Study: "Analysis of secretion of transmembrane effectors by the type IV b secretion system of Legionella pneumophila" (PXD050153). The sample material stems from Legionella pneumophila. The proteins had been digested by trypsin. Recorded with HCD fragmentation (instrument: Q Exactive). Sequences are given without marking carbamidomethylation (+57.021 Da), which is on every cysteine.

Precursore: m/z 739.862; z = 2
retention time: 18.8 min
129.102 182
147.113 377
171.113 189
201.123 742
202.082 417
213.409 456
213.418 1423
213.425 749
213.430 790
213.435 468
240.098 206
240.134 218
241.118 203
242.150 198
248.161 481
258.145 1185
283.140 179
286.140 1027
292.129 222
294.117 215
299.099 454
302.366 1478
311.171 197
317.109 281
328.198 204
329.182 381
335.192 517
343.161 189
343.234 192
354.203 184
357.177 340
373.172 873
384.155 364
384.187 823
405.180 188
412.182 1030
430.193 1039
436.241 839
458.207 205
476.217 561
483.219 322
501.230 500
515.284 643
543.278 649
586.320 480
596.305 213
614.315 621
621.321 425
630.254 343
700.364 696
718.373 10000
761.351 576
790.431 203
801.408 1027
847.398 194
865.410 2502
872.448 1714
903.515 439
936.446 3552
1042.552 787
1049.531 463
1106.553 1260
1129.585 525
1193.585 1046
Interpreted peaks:
147.113 → y1
248.161 → y2
335.192 → y3
436.241 → y4
621.321 → y6
718.373 → y7
865.410 → y8
936.446 → y9
1049.531 → y10
1106.553 → y11
1193.585 → y12
286.140 → b3
373.172 → b4
430.193 → b5
543.278 → b6
614.315 → b7
761.351 → b8
129.102 → y1-H2O
700.364 → y7-H2O
801.408 → y8-CH4SO
847.398 → y8-H2O
872.448 → y9-CH4SO
1042.552 → y11-CH4SO
1129.585 → y12-CH4SO
412.182 → b5-H2O
596.305 → b7-H2O
258.145 → a3
515.284 → a6
586.320 → a7
171.113 → int(GL)
201.123 → int(IS)
242.150 → int(GLA)
283.140 → int(PGQ)
329.182 → int(SGLA)
384.187 → int(PGQT)
What it could be:
1) GDISGLAM(ox)PGQTSTK, probability 99%
Matched intensity: 76%
Backbone bonds with an ion: 11 of 14
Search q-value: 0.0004
From protein: DUF853 family protein (JBJ86_06620, A0AAN5PG68)
Stretches of unproven order: G1-I3, G10-Q11